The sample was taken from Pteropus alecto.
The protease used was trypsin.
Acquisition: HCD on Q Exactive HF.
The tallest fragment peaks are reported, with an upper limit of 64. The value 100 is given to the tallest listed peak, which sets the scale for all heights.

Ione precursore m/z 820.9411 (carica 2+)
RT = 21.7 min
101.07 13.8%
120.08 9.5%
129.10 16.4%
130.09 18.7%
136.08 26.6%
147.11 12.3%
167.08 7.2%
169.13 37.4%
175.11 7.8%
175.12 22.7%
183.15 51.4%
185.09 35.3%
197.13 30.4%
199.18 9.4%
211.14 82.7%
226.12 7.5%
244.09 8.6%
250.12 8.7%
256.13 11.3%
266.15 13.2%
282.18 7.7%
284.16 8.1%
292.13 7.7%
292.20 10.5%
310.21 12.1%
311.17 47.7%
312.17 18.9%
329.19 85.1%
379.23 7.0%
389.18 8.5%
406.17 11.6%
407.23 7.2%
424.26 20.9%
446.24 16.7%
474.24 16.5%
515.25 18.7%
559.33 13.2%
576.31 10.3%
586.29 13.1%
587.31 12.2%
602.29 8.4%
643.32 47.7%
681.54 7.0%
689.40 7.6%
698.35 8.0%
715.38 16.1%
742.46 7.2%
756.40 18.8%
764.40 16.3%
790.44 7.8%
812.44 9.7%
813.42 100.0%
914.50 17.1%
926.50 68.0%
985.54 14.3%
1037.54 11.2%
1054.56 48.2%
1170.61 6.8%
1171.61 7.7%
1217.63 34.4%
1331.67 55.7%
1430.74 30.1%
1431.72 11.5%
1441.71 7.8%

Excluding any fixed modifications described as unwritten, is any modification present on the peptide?
Modifications to report: none.

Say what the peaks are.
175.12 y(1)
329.19 y(3)
515.25 y(5)
586.29 y(6)
643.32 y(7)
756.40 y(8)
813.42 y(9)
926.50 y(10)
1054.56 y(11)
1217.63 y(12)
1331.67 y(13)
1430.74 y(14)
764.40 y(15)^2
211.14 b(2)
310.21 b(3)
424.26 b(4)
587.31 b(5)
715.38 b(6)
312.17 y(3)-17
1037.54 y(11)-17
292.20 b(3)-18
407.23 b(4)-17
698.35 b(6)-17
183.15 a(2)
559.33 a(5)
169.13 PV-28 internal
197.13 PV internal
292.13 YQ internal
311.17 PVN internal
406.17 NYQ internal
474.24 PVNY internal
602.29 PVNYQ internal
101.07 imm. Q
136.08 imm. Y

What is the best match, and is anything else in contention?
LPVNYQLGLGAGEPGR
Reliability: confident, 99%

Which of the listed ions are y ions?
y1, y3, y5, y6, y7, y8, y9, y10, y11, y12, y13, y14 and y15.

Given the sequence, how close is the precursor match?
Expected m/z 820.9414; deviation -0.3 ppm.